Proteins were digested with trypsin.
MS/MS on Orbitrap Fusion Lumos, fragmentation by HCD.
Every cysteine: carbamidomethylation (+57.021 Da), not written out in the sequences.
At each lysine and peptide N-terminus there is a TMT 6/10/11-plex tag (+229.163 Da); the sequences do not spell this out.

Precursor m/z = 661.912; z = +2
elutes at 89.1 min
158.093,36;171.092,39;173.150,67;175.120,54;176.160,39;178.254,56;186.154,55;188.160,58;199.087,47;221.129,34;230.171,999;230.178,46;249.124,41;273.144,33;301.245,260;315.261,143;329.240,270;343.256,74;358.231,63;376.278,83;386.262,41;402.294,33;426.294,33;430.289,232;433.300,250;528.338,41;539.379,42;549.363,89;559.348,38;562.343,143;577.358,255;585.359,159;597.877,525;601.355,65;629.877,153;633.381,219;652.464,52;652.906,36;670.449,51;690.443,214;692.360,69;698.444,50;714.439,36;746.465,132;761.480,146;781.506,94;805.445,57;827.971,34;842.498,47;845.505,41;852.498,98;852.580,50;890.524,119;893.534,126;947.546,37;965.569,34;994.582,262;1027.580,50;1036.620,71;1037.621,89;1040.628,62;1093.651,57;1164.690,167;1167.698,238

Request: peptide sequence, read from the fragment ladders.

The precursor, m/z 661.912 with charge state 2+, has neutral mass 1321.809 Da.

The y ladder begins at 19.018 (water plus a proton) and is read from the C-terminus:
y1 376.278: +357.260 = K(+229.16)
y2 433.300: +57.022 = G
y3 562.343: +129.043 = E
y4 633.381: +71.038 = A
y5 746.465: +113.084 = L/I
y6 893.534: +147.069 = F
y7 994.582: +101.048 = T
Beyond the last y ion, up to the whole peptide (MH+): 328.23 = V with the terminal +229.16

The b ladder begins at 1.007 (a proton) and is read from the N-terminus:
b1 329.240: +328.233 = V with the terminal +229.16
b2 430.289: +101.049 = T
b3 577.358: +147.069 = F
b4 690.443: +113.085 = L/I
b5 761.480: +71.037 = A
b6 890.524: +129.044 = E
b7 947.546: +57.022 = G
Step from the last b ion to MH+ less water: 357.26 = K(+229.16)

The peptide comes out as VTFLAEGK, calculated mass 1321.801 Da. Note that the steps do not separate L from I.

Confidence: 99%
Peak identities:
| m/z | ion |
|---|---|
| 221.129 | internal-TF-CO |
| 230.171 | whole tag |
| 249.124 | internal-TF |
| 301.245 | a1 |
| 329.240 | b1 |
| 376.278 | y1 |
| 402.294 | a2 |
| 430.289 | b2 |
| 433.300 | y2 |
| 549.363 | a3 |
| 559.348 | b3-H2O |
| 562.343 | y3 |
| 577.358 | b3 |
| 633.381 | y4 |
| 652.906 | precursor-H2O++ |
| 690.443 | b4 |
| 746.465 | y5 |
| 761.480 | b5 |
| 890.524 | b6 |
| 893.534 | y6 |
| 947.546 | b7 |
| 994.582 | y7 |